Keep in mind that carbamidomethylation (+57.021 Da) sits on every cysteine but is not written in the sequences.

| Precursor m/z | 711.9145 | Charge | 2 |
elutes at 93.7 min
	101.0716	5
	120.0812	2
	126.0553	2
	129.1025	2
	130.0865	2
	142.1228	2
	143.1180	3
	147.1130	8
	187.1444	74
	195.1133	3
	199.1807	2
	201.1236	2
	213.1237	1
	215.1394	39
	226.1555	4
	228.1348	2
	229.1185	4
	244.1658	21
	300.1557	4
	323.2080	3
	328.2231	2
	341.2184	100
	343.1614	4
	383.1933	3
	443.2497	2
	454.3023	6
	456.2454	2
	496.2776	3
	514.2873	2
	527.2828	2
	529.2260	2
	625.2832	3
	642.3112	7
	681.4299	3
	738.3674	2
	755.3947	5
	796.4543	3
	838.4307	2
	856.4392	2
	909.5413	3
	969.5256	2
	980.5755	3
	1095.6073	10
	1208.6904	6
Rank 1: TLIDALDNIIPPK
Reliability: 99%
Alternatives: -
Precursor error: +1.0 ppm
Matched intensity: 89%
Bonds covered: 11 of 12
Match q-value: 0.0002
Observed mass: 1421.814 Da
Matched peaks: {"y1-H2O": 129.1025, "y1-NH3": 130.0865, "y1": 147.1130, "a2": 187.1444, "PP internal": 195.1133, "ID-CO internal": 201.1236, "b2": 215.1394, "y2-H2O": 226.1555, "NI internal": 228.1348, "ID internal": 229.1185, "y2": 244.1658, "IDA internal": 300.1557, "y3-H2O": 323.2080, "b3": 328.2231, "y3": 341.2184, "LDN internal": 343.1614, "b4": 443.2497, "y4": 454.3023, "LDNI internal": 456.2454, "b5-H2O": 496.2776, "b5": 514.2873, "y6": 681.4299, "y7": 796.4543, "b8-H2O": 838.4307, "b8": 856.4392, "y8": 909.5413, "b9": 969.5256, "y9": 980.5755, "y10": 1095.6073, "y11": 1208.6904}

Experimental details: Enzyme: trypsin. Instrument of acquisition: Q Exactive.